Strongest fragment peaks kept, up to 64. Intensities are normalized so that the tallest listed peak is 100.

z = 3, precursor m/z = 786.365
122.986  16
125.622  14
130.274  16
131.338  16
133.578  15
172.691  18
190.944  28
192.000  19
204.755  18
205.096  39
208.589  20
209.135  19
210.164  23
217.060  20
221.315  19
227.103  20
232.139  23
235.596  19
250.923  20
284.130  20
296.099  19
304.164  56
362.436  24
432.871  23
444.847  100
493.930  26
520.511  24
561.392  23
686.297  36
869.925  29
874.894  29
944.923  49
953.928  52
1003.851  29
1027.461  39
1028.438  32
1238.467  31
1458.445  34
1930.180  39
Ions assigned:
* 232.139 = y2+
* 1028.438 = y9+
* 874.894 = y16++
* 953.928 = y18++
* 1027.461 = y19++
* 205.096 = b2+
* 304.164 = b3+
* 944.923 = y18-H2O++
Top hit: GFVFGTATSAYQVEGETHQDGR - 90%
Formula: C102H149N29O36
Calculated monoisotopic mass: 2356.0720 Da
Cleavages seen: 6 of 21
Order not fixed by the main ion series: G1-F2, G5-T6, A7-V13, E14-D20, G21-R22

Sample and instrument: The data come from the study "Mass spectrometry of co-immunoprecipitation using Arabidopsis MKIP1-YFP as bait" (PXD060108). The sample was obtained from Arabidopsis thaliana. Conditions of this sample: strain: Col-0; extract: anti-YFP co-immunoprecipitate. The proteins underwent trypsin digestion. MS used: Q Exactive. The peak lists were processed by MaxQuant, which moves fragments of known charge to their 1+ m/z.